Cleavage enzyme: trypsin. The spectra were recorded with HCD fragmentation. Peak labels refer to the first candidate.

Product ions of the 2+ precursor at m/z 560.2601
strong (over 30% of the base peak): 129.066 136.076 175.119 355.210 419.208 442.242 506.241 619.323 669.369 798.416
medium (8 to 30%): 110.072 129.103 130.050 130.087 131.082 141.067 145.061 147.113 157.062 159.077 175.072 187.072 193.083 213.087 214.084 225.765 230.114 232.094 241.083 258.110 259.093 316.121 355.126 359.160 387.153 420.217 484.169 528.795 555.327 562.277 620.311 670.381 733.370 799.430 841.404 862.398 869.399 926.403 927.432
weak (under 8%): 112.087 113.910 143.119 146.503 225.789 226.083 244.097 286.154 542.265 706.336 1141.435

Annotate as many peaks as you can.
175.119: y1
419.208: y3
506.241: y4
619.323: y5
733.370: y6
129.066: b2
258.110: b3
387.153: b4
355.210: y3-64
442.242: y4-64
555.327: y5-64
669.369: y6-64
798.416: y7-64
484.169: b5-17
230.114: a3
359.160: a4
112.087: immonium R-17

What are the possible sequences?
AGEENLSPM(+15.99)R
Confidence in the match: 99%

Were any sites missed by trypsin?
Missed cleavages: none.

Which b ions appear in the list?
b2, b3 and b4.

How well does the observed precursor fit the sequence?
m/z calculated: 560.2586. Resulting error: +2.7 ppm.